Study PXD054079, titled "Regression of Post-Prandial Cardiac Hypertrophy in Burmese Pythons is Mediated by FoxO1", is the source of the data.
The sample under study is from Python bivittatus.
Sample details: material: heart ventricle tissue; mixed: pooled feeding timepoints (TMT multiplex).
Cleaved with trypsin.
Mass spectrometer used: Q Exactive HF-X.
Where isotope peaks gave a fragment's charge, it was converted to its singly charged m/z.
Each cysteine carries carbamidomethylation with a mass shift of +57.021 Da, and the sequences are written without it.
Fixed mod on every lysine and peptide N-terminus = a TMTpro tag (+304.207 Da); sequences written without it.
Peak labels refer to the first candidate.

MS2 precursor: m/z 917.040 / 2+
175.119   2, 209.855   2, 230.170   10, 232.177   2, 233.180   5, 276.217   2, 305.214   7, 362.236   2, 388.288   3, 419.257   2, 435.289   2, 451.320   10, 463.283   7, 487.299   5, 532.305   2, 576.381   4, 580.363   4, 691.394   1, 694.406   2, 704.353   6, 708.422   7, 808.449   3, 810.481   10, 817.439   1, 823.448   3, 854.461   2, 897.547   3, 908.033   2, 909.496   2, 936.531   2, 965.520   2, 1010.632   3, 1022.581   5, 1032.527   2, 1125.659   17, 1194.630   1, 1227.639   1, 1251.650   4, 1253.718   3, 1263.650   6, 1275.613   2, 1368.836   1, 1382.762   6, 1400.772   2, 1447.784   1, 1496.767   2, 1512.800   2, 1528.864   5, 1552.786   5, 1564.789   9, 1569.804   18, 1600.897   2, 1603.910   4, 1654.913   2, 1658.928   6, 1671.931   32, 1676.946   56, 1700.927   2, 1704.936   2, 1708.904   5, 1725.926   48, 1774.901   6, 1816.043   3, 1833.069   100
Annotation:
y1	451.320
y2	580.363
y3	708.422
y4	823.448
y5	936.531
y6	1368.836
b2	897.547
b3	1010.632
b4	1125.659
b5	1253.718
b6	1382.762
y3-NH3	691.394
parent-H2O(2+)	908.033
parent	1833.069
tag ion	305.214
Putative peptide: CKLDQEK
Posterior probability: 90%
Mods: only the fixed ones
Chemical formula: C61[13C]21H140N14[15N]6O23S
Calculated mass: 1832.0648 Da
Intensity explained: 35%
Cleavages seen: 6 of 6